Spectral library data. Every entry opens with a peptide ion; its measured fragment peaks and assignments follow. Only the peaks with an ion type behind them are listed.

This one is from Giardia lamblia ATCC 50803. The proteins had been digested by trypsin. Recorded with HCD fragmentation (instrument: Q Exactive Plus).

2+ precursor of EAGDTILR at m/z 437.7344
Masse 74.061 Int. 10 <imm. T>
Masse 84.045 Int. 9 <imm. E-H2O>
Masse 86.097 Int. 100 <imm. L/I>
Masse 88.040 Int. 5 <imm. D>
Masse 102.055 Int. 10 <a1>
Masse 158.092 Int. 2 <y1-NH3>
Masse 173.092 Int. 6 <a2>
Masse 175.119 Int. 18 <y1>
Masse 183.076 Int. 3 <b2-H2O>
Masse 288.202 Int. 4 <y2>
Masse 502.334 Int. 2 <y4>
Masse 617.363 Int. 3 <y5>
How sure: 95%